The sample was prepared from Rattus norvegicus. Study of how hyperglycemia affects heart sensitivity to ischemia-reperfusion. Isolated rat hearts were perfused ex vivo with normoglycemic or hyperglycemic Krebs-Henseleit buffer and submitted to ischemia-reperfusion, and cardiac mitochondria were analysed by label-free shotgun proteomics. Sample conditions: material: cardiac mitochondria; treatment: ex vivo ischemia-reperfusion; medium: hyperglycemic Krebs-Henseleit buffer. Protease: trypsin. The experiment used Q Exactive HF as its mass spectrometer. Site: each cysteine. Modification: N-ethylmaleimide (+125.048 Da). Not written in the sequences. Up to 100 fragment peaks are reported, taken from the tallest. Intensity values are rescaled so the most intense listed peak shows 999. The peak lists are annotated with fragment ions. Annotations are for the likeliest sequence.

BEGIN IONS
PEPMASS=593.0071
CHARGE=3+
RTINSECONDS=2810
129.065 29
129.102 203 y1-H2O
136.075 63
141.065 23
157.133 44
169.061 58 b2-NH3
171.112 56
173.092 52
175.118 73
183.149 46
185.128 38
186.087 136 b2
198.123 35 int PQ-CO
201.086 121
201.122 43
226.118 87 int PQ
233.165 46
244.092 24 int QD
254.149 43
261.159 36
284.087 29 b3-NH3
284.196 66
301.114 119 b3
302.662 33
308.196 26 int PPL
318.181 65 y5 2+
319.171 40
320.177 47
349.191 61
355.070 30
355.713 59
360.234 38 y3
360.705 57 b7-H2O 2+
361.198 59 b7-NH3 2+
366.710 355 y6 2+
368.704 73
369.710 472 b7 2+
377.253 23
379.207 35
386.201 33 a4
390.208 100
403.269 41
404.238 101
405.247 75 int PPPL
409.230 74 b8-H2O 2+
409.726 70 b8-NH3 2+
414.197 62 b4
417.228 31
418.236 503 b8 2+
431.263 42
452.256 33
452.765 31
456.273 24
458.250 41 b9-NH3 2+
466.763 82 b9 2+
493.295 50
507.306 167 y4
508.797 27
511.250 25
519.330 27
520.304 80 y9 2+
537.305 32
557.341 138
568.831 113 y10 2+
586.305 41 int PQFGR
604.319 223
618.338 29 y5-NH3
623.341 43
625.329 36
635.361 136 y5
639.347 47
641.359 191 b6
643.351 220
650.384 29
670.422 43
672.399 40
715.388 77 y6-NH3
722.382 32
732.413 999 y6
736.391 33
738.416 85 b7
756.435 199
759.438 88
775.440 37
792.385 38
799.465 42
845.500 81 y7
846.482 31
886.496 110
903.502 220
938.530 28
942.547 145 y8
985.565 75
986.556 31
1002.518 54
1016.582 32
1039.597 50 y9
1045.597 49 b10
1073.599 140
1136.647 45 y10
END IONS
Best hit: GQDIKVPPPLPQFGRK (99%)
Modified residues: none; Calculated monoisotopic mass: 1776.0046 Da; Precursor mass error: -2.9 ppm; Explained intensity: 57%; Bond coverage: 11 of 15; Protein match: Creatine kinase S-type, mitochondrial (Ckmt2, P09605); Location: 404-419; Taxon: Rattus norvegicus; Precursor neutral mass: 1775.999 Da; Order not fixed by the main ion series: G1-Q2, K5-V6, G14-K16